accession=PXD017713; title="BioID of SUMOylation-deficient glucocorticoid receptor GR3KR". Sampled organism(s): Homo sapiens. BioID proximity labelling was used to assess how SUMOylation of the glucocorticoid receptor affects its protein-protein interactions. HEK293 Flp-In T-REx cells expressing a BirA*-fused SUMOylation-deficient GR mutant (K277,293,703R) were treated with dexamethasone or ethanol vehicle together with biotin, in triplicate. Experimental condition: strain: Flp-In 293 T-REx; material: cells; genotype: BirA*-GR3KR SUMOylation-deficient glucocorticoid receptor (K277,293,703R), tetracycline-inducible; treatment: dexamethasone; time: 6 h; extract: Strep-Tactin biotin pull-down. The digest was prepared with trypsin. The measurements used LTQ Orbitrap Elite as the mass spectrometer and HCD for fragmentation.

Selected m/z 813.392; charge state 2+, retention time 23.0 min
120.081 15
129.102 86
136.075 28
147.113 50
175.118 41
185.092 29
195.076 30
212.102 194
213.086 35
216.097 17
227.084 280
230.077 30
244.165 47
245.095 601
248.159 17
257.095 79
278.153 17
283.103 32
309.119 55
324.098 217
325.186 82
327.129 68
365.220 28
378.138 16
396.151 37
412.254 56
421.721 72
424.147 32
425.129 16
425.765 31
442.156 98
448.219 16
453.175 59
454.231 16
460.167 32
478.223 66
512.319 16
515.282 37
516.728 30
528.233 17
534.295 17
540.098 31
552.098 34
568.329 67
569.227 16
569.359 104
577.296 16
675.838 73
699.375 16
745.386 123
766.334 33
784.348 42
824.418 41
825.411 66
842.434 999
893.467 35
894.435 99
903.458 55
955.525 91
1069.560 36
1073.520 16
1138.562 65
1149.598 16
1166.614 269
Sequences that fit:
1. ETNDPNLPPAVSSER | 99%
Molecular formula: C67H108N20O27
Calculated mass: 1624.7693 Da
Explained intensity: 49%
Cleavages seen: 8 of 14
Precursor neutral mass: 1624.769 Da
Order not shown by the fragments: E1-D4, P9-A10, S12-E14
Peaks accounted for: 842.434 [y8], 1166.614 [y11], 212.102 [internal PN], 745.386 [y7], 442.156 [b4-H2O], 955.525 [y9], 325.186 [internal PNL], 421.721 [y8++], 327.129 [b3-H2O], 825.411 [y8-NH3], 478.223 [y4], 784.348 [b7], 175.118 [y1], 824.418 [y8-H2O], 1069.560 [y10], 213.086 [b2-H2O], 766.334 [b7-H2O], 460.167 [b4], 230.077 [internal ND], 365.220 [internal PPAV], 216.097 [internal TN], 577.296 [y5], 1149.598 [y11-NH3]